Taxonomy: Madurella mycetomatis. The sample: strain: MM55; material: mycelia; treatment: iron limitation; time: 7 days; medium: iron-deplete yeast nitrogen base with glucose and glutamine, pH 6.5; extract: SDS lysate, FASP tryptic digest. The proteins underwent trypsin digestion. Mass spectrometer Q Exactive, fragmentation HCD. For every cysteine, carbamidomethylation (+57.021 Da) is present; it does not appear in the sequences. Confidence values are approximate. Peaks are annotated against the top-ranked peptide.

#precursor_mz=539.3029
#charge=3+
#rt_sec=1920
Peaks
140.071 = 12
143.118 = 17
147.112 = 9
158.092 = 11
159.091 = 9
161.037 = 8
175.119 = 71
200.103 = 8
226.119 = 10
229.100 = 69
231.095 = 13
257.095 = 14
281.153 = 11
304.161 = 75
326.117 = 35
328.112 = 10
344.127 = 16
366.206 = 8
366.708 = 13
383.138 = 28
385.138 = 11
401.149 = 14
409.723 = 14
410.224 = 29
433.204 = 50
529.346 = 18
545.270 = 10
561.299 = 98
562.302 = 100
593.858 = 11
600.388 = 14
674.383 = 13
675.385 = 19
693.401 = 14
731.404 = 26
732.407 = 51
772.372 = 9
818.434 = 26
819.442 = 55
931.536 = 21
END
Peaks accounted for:
175.12 → y_1 +R
529.35 → y_5
600.39 → y_6 +A
931.54 → y_9 +PYA
593.86 → y_11++ +VR
693.40 → y_13++ +AQ
231.10 → b_2 +ET
158.09 → y_1-NH3
Match: ETAQVRPYAAGAILR, probability 90%
Chemical formula: C71H118N22O21
Bonds covered: 6 of 14
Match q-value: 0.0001
Species: Madurella mycetomatis
Order not fixed by the main ion series: E1-T2, A3-Q4, V5-R6, P7-A9, G11-L14